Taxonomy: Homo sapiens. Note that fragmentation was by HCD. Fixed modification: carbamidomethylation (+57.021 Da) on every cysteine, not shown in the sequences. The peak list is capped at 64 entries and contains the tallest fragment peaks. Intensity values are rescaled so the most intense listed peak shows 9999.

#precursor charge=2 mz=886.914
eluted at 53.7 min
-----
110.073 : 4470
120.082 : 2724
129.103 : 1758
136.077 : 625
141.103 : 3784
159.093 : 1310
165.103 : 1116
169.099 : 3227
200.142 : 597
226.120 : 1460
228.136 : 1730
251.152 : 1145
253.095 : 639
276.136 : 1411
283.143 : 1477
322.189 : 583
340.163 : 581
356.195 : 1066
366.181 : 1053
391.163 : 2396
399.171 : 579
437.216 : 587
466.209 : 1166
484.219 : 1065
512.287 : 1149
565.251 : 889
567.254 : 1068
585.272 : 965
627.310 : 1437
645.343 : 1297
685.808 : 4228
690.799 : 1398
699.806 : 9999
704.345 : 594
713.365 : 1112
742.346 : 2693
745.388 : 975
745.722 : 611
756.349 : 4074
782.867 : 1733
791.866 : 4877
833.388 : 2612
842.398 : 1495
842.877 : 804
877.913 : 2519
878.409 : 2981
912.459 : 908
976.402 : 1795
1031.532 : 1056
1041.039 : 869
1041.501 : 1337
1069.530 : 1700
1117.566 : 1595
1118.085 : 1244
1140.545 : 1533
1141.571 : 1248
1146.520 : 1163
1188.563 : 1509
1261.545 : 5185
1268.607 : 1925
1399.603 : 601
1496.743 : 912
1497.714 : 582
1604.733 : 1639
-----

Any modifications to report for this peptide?
No modifications to list.

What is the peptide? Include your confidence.
PAGGGGSTFEDAVDHLATA [0.99]

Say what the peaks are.
b15(2+) 699.806
b14 1261.545
b17(2+) 791.866
H immonium 110.073
b16(2+) 756.349
a2 141.103
b2 169.099
precursor-17(2+) 878.409
F immonium 120.082
b18-18(2+) 833.388
precursor-18(2+) 877.913
b11 976.402
b17-18(2+) 782.867
y17 1604.733
y11 1188.563
b18(2+) 842.398
b4 283.143
b3 226.120
y6 627.310
b15-18(2+) 690.799
y10 1041.501
b7-18 466.209
b13 1146.520
y5 512.287
internal HL 251.152
b8-18 567.254
b7 484.219
internal DHL 366.181
b8 585.272
y9 912.459
internal DH 253.095
internal DHLA 437.216
internal HLA 322.189
b5 340.163

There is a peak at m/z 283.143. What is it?
That's b4 at m/z 283.143, in other words the first 4 residues (PAGG), charge 1+.

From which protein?
TBC1 domain family member 25 (TBC1D25, Q3MII6), residues 473 to 491.